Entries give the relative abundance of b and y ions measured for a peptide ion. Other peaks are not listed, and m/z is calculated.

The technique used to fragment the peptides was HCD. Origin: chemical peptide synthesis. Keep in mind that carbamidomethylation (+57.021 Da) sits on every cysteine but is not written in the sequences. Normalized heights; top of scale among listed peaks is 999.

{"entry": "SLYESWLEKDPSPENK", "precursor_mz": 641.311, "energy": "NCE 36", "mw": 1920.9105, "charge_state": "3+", "data": [[147.113, 114, "y1"], [201.123, 344, "b2"], [244.129, 133, "y4^2"], [261.156, 385, "y2"], [364.187, 47, "b3"], [457.733, 25, "y8^2"], [487.251, 791, "y4"], [493.229, 18, "b4"], [522.254, 18, "y9^2"], [574.283, 154, "y5"], [578.796, 60, "y10^2"], [671.336, 999, "y6"], [671.836, 76, "y11^2"], [715.352, 127, "y12^2"], [779.873, 58, "y13^2"], [786.363, 183, "y7"], [861.404, 90, "y14^2"], [888.410, 73, "b15^2"], [914.458, 216, "y8"], [1008.467, 17, "b8"], [1043.500, 280, "y9"], [1156.584, 205, "y10"], [1429.696, 22, "y12"]]}

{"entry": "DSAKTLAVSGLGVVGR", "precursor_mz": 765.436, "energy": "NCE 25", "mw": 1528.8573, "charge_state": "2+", "data": [[175.119, 107, "y1"], [232.140, 146, "y2"], [274.103, 34, "b3"], [331.209, 163, "y3"], [402.198, 300, "b4"], [430.277, 36, "y4"], [487.299, 188, "y5"], [503.246, 344, "b5"], [600.383, 87, "y6"], [616.330, 371, "b6"], [628.888, 516, "y13^2"], [657.404, 440, "y7"], [664.406, 195, "y14^2"], [687.367, 372, "b7"], [707.922, 488, "y15^2"], [744.436, 999, "y8"], [786.436, 394, "b8"], [843.505, 766, "y9"], [873.468, 206, "b9"], [914.542, 961, "y10"], [1027.626, 659, "y11"], [1043.573, 54, "b11"], [1128.674, 861, "y12"], [1199.663, 57, "b13"]]}

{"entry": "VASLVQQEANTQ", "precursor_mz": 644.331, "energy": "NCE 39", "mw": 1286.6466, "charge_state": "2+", "data": [[147.076, 999, "y1"], [171.113, 385, "b2"], [248.124, 429, "y2"], [258.145, 375, "b3"], [362.167, 19, "y3"], [371.229, 247, "b4"], [433.204, 12, "y4"], [470.297, 57, "b5"], [598.356, 16, "b6"], [726.414, 11, "b7"], [926.494, 11, "b9"]]}

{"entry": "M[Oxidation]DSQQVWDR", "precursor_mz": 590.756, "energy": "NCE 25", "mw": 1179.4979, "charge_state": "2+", "data": [[175.119, 165, "y1"], [263.070, 524, "b2"], [290.146, 323, "y2"], [350.102, 152, "b3"], [416.209, 17, "y6^2"], [459.725, 34, "y7^2"], [476.225, 999, "y3"], [478.160, 116, "b4"], [575.294, 486, "y4"], [606.219, 172, "b5"], [703.352, 432, "y5"], [705.287, 232, "b6"], [831.411, 331, "y6"], [891.367, 46, "b7"], [918.443, 470, "y7"], [1006.393, 24, "b8"], [1033.470, 137, "y8"]]}

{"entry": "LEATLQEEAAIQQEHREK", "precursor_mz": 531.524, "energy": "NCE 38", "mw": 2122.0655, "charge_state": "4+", "data": [[147.113, 605, "y1"], [243.134, 999, "b2"], [276.155, 143, "y2"], [285.161, 126, "y4^2"], [314.171, 390, "b3"], [349.683, 39, "y5^2"], [415.219, 607, "b4"], [432.257, 351, "y3"], [477.741, 219, "y7^2"], [528.303, 136, "b5"], [534.283, 478, "y8^2"], [569.315, 577, "y4"], [569.802, 458, "y9^2"], [605.320, 638, "y10^2"], [669.842, 337, "y11^2"], [698.358, 463, "y5"], [734.363, 315, "y12^2"], [785.404, 55, "b7"], [826.417, 731, "y6"], [954.475, 798, "y7"], [1067.559, 264, "y8"], [1138.596, 114, "y9"], [1209.633, 62, "y10"]]}

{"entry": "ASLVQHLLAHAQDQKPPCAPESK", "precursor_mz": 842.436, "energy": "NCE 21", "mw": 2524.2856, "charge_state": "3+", "data": [[147.113, 55, "y1"], [234.145, 194, "y2"], [272.160, 78, "b3"], [371.229, 115, "b4"], [443.210, 70, "y8^2"], [460.240, 103, "y4"], [499.287, 56, "b5"], [571.287, 369, "y10^2"], [636.346, 49, "b6"], [692.870, 279, "b13^2"], [728.348, 102, "y13^2"], [749.430, 65, "b7"], [756.900, 96, "b14^2"], [788.361, 51, "y7"], [796.878, 73, "y14^2"], [820.947, 999, "b15^2"], [832.396, 145, "y15^2"], [862.515, 54, "b8"], [885.413, 619, "y8"], [888.939, 199, "y16^2"], [945.481, 127, "y17^2"], [1014.010, 223, "y18^2"], [1033.534, 112, "b19^2"], [1078.039, 244, "y19^2"], [1141.567, 100, "y10"], [1384.733, 149, "b13"]]}

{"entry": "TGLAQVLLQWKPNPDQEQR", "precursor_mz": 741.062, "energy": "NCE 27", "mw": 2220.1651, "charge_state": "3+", "data": [[159.076, 122, "b2"], [175.119, 71, "y1"], [272.160, 400, "b3"], [343.198, 196, "b4"], [471.256, 190, "b5"], [492.231, 108, "y8^2"], [556.278, 235, "y9^2"], [560.279, 162, "y4"], [570.325, 163, "b6"], [649.318, 271, "y10^2"], [683.409, 102, "b7"], [713.347, 528, "y11^2"], [769.889, 549, "y12^2"], [772.358, 102, "y6"], [826.431, 999, "y13^2"], [875.965, 805, "y14^2"], [939.995, 454, "y15^2"], [975.513, 634, "y16^2"], [983.454, 698, "y8"]]}